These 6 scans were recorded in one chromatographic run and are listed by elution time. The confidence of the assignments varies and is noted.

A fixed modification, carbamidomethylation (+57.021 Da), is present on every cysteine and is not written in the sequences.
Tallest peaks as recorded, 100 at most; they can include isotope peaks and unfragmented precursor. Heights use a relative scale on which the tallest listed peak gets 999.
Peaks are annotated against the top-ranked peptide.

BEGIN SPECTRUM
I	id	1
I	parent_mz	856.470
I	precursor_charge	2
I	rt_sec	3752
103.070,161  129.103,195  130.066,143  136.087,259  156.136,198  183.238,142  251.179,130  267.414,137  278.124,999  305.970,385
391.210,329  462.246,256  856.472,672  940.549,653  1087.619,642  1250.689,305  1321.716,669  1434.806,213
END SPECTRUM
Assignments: 940.549 is y9, 1087.619 is y10 +F, 1250.689 is y11 +Y, 1321.716 is y12 +A, 1434.806 is y13 +I, 278.124 is b2 +(+26)-HN, 391.210 is b3 +I, 462.246 is b4 +A, 136.087 is a1
Possible sequences: {"(+26)-HNIAYFPQIVSVAAR": "outside chance, 35%", "other": "favoured, 65%"}

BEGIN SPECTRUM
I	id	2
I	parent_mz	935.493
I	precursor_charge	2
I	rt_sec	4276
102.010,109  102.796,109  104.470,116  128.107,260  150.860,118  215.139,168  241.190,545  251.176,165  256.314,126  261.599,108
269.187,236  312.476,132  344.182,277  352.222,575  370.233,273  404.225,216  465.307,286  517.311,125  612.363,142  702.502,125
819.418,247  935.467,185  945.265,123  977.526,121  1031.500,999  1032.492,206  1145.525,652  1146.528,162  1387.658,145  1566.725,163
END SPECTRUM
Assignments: 404.225 is y3 +TQR, 517.311 is y4 +I, 819.418 is y7 +CAA, 1031.500 is y9 +PD, 1145.525 is y10 +N, 1387.658 is y12 +EI, 269.187 is b2 +(ac)-LI, 370.233 is b3 +T, 612.363 is b5 +IE, 251.176 is b2-H2O, 352.222 is b3-H2O, 465.307 is b4-H2O, 128.107 is a1, 241.190 is a2, 215.139 is internal IT, 344.182 is internal TIE, 1146.528 is y10 13C
Possible sequences: {"(ac)-LITIEINPDCAAITQR": "probable, 85%", "other": "outside chance, 15%"}
Monoisotopic mass: 1868.9666 Da
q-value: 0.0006

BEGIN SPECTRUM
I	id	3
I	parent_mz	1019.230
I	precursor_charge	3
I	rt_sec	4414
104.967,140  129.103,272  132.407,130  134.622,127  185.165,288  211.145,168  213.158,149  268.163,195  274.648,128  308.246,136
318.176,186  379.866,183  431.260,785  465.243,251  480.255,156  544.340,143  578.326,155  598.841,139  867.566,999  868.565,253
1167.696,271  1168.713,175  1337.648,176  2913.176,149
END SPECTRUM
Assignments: 318.176 is y3 +GNK, 431.260 is y4 +L, 544.340 is y5 +I, 867.566 is y8 +PIL, 1167.696 is y11 +SNV, 213.158 is b2 +LV, 598.841 is b11(2+), 129.103 is y1-H2O, 185.165 is a2, 868.565 is y8 13C
Possible sequences: {"LVESKVELNALMTDETISNVPILILGNK picked at isotope +2": "favoured, 80%", "LVESKVELN(deam)ALMTDETISNVPILILGNK picked at isotope +1": "outside chance, 10%"}
The 1 Da shift has two readings: isotope or deamidation.

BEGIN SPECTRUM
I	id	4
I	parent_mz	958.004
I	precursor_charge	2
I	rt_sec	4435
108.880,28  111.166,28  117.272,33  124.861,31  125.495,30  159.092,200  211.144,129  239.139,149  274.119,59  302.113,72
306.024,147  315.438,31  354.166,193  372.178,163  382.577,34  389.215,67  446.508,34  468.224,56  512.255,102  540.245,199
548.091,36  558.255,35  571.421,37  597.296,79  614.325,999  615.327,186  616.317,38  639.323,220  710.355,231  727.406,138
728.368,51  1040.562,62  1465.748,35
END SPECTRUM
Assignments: 389.215 is y3 +NQK, 614.325 is y5 +PQ, 727.406 is y6 +I, 1040.562 is y9 +AEI, 372.178 is b3 +(ac)-TID, 558.255 is b4 +W, 728.368 is b6 +VA, 597.296 is y5-NH3, 239.139 is b2-H2O, 354.166 is b3-H2O, 540.245 is b4-H2O, 639.323 is b5-H2O, 710.355 is b6-H2O, 211.144 is internal IP, 274.119 is internal DW-CO, 302.113 is internal DW, 159.092 is immonium W, 615.327 is y5 13C
Possible sequences: {"(ac)-TIDWVAFAEIIPQNQK": "uncertain, 40%", "other": "uncertain, 60%"}

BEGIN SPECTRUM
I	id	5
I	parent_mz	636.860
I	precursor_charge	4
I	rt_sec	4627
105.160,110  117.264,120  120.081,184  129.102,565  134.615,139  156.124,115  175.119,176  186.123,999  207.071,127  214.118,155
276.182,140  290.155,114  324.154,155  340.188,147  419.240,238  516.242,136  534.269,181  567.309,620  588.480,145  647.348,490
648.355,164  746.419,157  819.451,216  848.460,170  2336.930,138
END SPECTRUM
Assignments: 175.119 is y1 +R, 419.240 is y3 +ML, 534.269 is y4 +D, 647.348 is y5 +L, 746.419 is y6 +V, 848.460 is b15(2+), 648.355 is y5 13C
Possible sequences: {"KLSEIMEKGQLVPLETVLDMLR picked at isotope +2": "probable, 90%"}
Monoisotopic mass: 2541.3910 Da
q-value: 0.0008

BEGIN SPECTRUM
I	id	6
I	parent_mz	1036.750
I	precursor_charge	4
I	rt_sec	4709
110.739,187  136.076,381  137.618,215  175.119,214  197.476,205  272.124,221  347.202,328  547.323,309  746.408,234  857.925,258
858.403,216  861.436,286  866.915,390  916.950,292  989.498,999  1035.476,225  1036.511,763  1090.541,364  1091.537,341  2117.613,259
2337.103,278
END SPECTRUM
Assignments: 175.119 is y1 +R, 347.202 is y3 +TA, 547.323 is y5 +SI, 746.408 is y7 +QA, 861.436 is y8 +D, 989.498 is y10 +GA, 1090.541 is y11 +T, 866.915 is b14(2+), 858.403 is b14-NH3(2+), 272.124 is internal AAE, 136.076 is immonium Y, 1091.537 is y11 13C
Possible sequences: {"HQEYLKLETTWMTAVGLSEMAAEAAYQTGADQASITAR picked at isotope +1": "uncertain, 55%", "other": "uncertain, 45%"}

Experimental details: The sample originates from Homo sapiens. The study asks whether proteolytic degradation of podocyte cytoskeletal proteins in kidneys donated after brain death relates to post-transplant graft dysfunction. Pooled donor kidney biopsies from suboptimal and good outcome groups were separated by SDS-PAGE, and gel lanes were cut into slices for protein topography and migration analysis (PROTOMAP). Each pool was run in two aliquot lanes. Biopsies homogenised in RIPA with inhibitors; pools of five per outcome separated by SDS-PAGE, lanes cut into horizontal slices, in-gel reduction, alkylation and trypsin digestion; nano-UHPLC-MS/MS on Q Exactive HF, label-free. The sample: run type: fraction series; material: kidney cortex biopsy, pooled; fraction: gel slice 20. Digestion was done with trypsin. The experiment used Q Exactive HF as its mass spectrometer.